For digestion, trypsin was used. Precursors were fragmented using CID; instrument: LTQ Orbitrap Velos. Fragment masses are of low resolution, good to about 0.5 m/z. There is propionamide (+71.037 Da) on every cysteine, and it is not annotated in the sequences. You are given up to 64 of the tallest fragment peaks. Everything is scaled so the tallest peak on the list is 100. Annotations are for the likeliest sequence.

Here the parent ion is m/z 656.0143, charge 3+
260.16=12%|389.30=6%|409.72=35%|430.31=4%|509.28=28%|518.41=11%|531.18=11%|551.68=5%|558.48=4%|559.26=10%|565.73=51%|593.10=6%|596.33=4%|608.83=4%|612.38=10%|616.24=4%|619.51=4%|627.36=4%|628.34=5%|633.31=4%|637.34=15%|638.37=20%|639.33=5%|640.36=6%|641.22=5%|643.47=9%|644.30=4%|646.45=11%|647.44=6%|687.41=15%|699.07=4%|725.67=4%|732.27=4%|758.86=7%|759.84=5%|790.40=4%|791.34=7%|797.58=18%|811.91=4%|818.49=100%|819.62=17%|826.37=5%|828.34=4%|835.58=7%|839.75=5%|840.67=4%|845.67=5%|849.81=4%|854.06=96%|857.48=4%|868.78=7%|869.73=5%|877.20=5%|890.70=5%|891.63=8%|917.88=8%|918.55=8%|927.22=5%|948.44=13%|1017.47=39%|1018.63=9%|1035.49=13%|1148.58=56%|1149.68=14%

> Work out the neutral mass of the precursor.
Subtract 1.00728 from the m/z and multiply the result by 3: 1965.021 Da.

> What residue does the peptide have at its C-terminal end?
Residue: leucine or isoleucine (L/I).

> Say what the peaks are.
260.16 (y2), 430.31 (y4), 558.48 (y5), 818.49 (y7), 409.72 (y7++), 948.44 (b8), 1035.49 (b9), 518.41 (b9++), 1148.58 (b10), 797.58 (b14++), 854.06 (b15++), 917.88 (b16++), 612.38 (b16+++), 1017.47 (b9-H2O), 509.28 (b9-H2O++), 819.62 (y7 iso1), 1149.68 (b10 iso1)

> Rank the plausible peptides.
(-17.03)-QEPPRDEISIPYQGIKI 99%

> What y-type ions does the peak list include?
y2, y4, y5 and y7.

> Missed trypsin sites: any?
The sequence shows 2: after R5 and K16.

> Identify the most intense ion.
mz=818.49; ion=y7; description=the last 7 residues (PYQGIKI), charge 1+